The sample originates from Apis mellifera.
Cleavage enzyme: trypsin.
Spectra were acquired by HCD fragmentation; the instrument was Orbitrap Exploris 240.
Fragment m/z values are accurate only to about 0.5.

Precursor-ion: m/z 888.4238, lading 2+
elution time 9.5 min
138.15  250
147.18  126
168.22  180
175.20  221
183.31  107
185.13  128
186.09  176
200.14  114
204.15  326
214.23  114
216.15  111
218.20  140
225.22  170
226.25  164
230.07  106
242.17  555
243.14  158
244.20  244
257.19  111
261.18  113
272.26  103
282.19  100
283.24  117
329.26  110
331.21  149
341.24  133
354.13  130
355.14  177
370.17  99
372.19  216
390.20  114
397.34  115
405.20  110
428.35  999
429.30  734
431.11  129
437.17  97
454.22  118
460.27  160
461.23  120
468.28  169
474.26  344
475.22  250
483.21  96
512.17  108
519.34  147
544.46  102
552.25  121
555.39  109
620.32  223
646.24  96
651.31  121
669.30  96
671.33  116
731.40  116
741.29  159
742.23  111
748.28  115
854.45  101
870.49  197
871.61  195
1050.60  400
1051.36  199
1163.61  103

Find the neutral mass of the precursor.
1774.833 Da = 2 × (m/z − 1.00728).

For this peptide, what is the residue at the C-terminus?
It is lysine (K).

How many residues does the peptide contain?
Residue count: 15.

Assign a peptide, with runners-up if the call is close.
LQQNEINSTQTEENK (near certain)

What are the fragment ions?
mz,ion
147.18,y(1) +K
261.18,y(2) +N
390.20,y(3) +E
519.34,y(4) +E
620.32,y(5) +T
748.28,y(6) +Q
1050.60,y(9) +NST
1163.61,y(10) +I
242.17,b(2) +LQ
370.17,b(3) +Q
244.20,y(2)-NH3
372.19,y(3)-H2O
731.40,y(6)-NH3
225.22,b(2)-NH3
214.23,a(2)